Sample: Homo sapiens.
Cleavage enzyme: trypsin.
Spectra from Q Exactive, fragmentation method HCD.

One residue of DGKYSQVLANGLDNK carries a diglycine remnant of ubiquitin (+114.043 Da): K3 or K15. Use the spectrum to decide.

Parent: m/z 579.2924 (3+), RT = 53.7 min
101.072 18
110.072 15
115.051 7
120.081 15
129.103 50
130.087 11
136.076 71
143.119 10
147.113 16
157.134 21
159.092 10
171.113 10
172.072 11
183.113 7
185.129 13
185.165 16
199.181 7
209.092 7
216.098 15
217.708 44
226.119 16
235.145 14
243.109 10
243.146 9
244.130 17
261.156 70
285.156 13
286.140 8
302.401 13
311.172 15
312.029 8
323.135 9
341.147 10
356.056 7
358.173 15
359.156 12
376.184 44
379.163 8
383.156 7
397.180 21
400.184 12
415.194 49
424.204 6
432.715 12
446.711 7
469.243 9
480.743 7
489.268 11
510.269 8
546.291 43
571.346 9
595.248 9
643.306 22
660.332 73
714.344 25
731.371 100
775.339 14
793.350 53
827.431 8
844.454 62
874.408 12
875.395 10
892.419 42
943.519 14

It is K3, and not K15, that fits y7 at 731.371, b6 at 793.350 and y8 at 844.454. The modification sits at K3, so the peptide is DGK(gg)YSQVLANGLDNK.

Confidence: near certain
Ions assigned:
  101.07 imm. Q
  129.10 y1-H2O
  130.09 y1-NH3
  136.08 imm. Y
  143.12 internal GL-CO
  147.11 y1
  157.13 internal LA-CO
  171.11 internal GL
  172.07 internal NG
  185.13 internal LA
  216.10 internal SQ
  243.11 internal ANG
  243.15 y2-H2O
  244.13 y2-NH3
  261.16 y2
  285.16 internal NGL
  286.14 internal GLD
  358.17 y3-H2O
  359.16 y3-NH3
  376.18 y3
  379.16 internal YSQ
  397.18 b6 2+
  400.18 internal NGLD
  415.19 b3
  446.71 b7 2+
  489.27 y4
  546.29 y5
  643.31 y6-NH3
  660.33 y6
  714.34 y7-NH3
  731.37 y7
  775.34 b6-H2O
  793.35 b6
  827.43 y8-NH3
  844.45 y8
  874.41 b7-H2O
  875.40 b7-NH3
  892.42 b7
  943.52 y9